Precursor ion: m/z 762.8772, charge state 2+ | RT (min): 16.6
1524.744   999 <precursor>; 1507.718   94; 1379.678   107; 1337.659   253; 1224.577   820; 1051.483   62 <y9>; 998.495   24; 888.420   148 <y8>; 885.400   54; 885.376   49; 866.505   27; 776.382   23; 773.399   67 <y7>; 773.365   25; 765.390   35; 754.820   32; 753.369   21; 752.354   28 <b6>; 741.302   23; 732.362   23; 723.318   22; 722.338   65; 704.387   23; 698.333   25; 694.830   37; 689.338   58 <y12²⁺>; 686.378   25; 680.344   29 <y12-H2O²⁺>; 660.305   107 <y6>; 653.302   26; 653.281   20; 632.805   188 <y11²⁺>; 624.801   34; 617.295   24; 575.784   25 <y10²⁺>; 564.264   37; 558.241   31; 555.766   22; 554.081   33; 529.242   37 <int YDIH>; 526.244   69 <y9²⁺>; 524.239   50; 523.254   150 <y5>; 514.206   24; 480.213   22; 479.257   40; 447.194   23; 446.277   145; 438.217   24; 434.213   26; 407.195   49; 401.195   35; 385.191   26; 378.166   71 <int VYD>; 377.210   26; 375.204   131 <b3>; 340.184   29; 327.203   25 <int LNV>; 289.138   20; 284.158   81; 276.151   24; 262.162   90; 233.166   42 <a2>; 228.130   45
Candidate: FLNVYDIHSGMTK, probability 0.99
Formula: C69H105N17O20S; Theoretical neutral mass: 1523.7442 Da; Error: -2.9 ppm; Explained intensity: 44%; Bonds covered: 8 of 12; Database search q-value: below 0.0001; From protein: U3 small nucleolar RNA-associated protein 5 (UTP5, Q04177); Protein positions: 211-223; Taxon: Saccharomyces cerevisiae; Measured neutral mass: 1523.740 Da

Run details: Derived from Saccharomyces cerevisiae. Experimental condition: strain: BY4741; material: isolated vacuoles; genotype: vps35 deletion; time: stationary phase. Proteins were digested with trypsin. Instrument used: timsTOF Pro.